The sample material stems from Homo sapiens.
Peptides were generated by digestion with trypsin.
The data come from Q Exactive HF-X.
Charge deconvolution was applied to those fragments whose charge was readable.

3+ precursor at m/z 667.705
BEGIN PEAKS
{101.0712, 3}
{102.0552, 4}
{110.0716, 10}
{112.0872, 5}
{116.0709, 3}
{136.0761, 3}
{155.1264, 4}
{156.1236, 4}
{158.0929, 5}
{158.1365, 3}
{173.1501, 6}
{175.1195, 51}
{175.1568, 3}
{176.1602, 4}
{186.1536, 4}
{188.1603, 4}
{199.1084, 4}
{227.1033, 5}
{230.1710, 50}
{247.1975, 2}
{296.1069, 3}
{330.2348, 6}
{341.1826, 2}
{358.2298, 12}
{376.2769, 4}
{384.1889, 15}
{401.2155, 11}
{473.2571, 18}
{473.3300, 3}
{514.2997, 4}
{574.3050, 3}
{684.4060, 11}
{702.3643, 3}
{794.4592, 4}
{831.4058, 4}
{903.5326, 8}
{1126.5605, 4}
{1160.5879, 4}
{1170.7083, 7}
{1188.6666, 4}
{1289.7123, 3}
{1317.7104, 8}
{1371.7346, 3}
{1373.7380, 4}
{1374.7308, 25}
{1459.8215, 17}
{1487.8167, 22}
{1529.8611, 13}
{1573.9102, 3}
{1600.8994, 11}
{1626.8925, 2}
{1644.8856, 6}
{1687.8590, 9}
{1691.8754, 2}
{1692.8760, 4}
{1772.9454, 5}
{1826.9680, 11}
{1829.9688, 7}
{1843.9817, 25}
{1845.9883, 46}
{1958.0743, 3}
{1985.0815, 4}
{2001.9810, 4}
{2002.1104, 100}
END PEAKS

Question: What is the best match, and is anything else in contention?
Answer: [TMT6plex]-QDTQEK[TMT6plex]EGILPER 99%

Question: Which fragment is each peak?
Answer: 101.07 (Q immonium), 102.06 (E immonium), 112.09 (R-NH3 immonium), 158.09 (y1-NH3), 175.12 (y1), 230.17 (cleaved tag), 330.23 (a1), 358.23 (b1), 384.19 (y3-NH3), 401.22 (y3), 473.26 (b2), 514.30 (y4), 574.31 (b3), 684.41 (y6), 702.36 (b4), 831.41 (b5), 1170.71 (y8), 1188.67 (b6), 1289.71 (a7), 1317.71 (b7), 1374.73 (b8), 1459.82 (a9), 1487.82 (b9), 1600.90 (b10)

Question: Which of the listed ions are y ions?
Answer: y1, y3, y4, y6 and y8.

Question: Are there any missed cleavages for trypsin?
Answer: Number missed: 1, directly after K6.

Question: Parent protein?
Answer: Alpha-endosulfine (ENSA, O43768), residues 19 to 31.